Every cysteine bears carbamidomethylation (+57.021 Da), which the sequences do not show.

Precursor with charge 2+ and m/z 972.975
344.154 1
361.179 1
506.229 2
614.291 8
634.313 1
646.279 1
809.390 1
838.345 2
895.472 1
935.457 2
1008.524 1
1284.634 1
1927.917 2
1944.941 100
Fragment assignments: {"y3": 361.18, "y8": 935.46, "b6": 614.29, "b9": 895.47, "y3-NH3": 344.15, "parent": 1944.94}
Peptide candidates:
* GRGEVDPALDGFEQIDAR, probability 0.60
Neutral mass: 1943.935 Da

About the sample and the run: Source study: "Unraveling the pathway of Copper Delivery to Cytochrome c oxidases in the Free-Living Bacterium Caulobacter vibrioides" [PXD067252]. Sample species: Caulobacter vibrioides NA1000. The study examines how Caulobacter vibrioides delivers copper to its aa3-type and cbb3-type cytochrome c oxidases, including the roles of the FixI ATPase, the PccA chaperone, CtaG and the outer membrane receptor TccA. Label-free proteomics compared whole-cell proteomes of wild type and Cu-trafficking or oxidase mutants, and of cells grown aerobically or microaerobically in PYE medium. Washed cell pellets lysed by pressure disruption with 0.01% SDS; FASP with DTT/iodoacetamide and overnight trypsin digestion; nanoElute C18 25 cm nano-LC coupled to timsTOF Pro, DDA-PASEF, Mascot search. Conditions of this sample: strain: NA1000; material: whole cells. Cleavage enzyme: trypsin. Spectra from timsTOF Pro.